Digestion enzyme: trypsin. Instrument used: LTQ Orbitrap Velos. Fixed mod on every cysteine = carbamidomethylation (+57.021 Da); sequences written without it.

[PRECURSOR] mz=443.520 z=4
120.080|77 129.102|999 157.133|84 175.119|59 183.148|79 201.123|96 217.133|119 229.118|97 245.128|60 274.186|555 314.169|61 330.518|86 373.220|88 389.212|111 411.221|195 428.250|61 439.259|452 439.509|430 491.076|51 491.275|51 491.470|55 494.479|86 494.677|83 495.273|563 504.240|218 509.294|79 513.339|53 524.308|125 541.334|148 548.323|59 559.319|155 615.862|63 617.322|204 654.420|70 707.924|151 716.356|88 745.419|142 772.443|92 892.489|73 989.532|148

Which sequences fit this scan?
KVEAIIKPFKLDDVR (probable, 90%)

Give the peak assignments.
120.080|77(imm. F) 129.102|999(?) 157.133|84(?) 175.119|59(y1) 183.148|79(?) 201.123|96(internal VE-CO) 217.133|119(internal PF-CO) 229.118|97(internal VE) 245.128|60(internal PF) 274.186|555(y2) 314.169|61(internal EAI) 330.518|86(y8^3) 373.220|88(internal KPF) 389.212|111(y3) 411.221|195(b4-NH3) 428.250|61(b4) 439.259|452(prec-NH3^4) 439.509|430(prec-NH3^4 isotope) 491.076|51(?) 491.275|51(?) 491.470|55(?) 494.479|86(?) 494.677|83(?) 495.273|563(y8^2) 504.240|218(y4) 509.294|79(?) 513.339|53(a5) 524.308|125(b5-NH3) 541.334|148(b5) 548.323|59(y14^3) 559.319|155(y9^2) 615.862|63(y10^2) 617.322|204(y5) 654.420|70(b6) 707.924|151(y12^2) 716.356|88(internal PFKLDD) 745.419|142(y6) 772.443|92(y13^2) 892.489|73(y7) 989.532|148(y8)

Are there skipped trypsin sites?
The number of missed sites is 2: after K1 and K10.

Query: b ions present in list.
b4, b5 and b6.